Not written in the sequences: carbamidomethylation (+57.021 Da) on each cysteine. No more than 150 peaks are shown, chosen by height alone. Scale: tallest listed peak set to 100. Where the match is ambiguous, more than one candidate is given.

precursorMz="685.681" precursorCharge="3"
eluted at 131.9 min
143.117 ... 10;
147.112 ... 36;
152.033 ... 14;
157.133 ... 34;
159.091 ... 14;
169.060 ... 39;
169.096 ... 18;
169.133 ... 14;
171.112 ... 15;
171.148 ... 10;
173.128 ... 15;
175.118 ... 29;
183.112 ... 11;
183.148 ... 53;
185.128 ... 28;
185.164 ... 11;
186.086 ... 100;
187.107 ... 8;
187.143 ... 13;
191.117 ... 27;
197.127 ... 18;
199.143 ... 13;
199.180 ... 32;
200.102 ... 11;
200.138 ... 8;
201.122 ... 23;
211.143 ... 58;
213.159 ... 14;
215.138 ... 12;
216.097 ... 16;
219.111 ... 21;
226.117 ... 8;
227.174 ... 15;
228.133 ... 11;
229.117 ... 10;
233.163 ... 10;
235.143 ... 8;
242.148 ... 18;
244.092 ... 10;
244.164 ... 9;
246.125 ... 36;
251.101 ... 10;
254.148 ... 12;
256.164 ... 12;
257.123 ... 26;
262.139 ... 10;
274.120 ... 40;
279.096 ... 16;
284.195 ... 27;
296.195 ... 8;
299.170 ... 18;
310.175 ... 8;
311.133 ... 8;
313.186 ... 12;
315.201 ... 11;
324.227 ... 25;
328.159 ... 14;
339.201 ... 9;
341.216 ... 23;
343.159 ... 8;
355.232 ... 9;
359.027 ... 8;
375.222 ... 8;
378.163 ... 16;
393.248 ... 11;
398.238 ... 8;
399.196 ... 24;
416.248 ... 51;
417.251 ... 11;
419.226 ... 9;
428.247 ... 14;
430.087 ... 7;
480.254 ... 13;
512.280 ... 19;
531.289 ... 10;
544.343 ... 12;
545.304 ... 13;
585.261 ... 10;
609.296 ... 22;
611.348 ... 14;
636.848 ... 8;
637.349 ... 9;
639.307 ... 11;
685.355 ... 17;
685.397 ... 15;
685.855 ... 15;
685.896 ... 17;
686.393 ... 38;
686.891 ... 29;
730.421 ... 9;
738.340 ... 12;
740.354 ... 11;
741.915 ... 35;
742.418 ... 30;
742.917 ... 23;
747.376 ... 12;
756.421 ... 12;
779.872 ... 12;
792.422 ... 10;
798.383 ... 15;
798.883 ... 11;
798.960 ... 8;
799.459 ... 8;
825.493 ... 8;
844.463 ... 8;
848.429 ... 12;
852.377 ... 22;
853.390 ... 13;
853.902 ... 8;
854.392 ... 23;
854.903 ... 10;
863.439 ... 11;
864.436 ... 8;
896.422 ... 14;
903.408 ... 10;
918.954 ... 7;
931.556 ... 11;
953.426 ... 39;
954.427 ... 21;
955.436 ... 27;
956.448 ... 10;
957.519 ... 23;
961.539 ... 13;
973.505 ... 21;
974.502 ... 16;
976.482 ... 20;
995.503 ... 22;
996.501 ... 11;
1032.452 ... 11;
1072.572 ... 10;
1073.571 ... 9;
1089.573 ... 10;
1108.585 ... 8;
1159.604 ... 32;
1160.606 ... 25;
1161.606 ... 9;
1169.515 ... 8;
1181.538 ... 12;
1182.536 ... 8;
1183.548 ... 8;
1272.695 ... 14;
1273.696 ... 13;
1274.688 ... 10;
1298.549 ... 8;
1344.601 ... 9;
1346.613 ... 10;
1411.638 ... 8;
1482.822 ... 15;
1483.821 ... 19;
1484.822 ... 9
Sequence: GAQAAIVVYDITNEESFAR as its M+1 isotope
Confidence: 0.90
Alternative assignments: none found
Modifications: none
Theoretical neutral mass: 2053.0116 Da
Matched intensity: 12%
Backbone bonds with an ion: 13 of 18
Neutral mass: 2054.021 Da (M+1 peak)
Order not shown by the fragments: G1-Q3, D10-I11, S16-A18
Ion assignments: 175.118: y1, 257.123: b3, 311.133: b4-NH3, 328.159: b4, 399.196: b5, 480.254: y4, 512.280: b6, 609.296: y5, 611.348: b7, 738.340: y6, 852.377: y7, 953.426: y8, 954.427: y8 iso1, 1181.538: y10, 1182.536: y10 iso1, 1183.548: y10 iso2, 1344.601: y11
Probable second peptide in the scan: GQICLPIISVENWKPATK, charge 3, m/z 685.38; its peaks: 147.112: y1, 186.086: b2, 299.170: b3, 416.248: y4, 544.343: y5, 730.421: y6, 844.463: y7, 973.505: y8, 1072.572: y9, 1159.604: y10, 1272.695: y11, 1482.822: y13

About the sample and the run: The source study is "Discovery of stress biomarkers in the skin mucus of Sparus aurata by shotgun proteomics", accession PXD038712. Sample organism: Sparus aurata. The sample: material: skin mucus; treatment: hypoxia. For digestion, trypsin was used. The measurements were made on Q Exactive.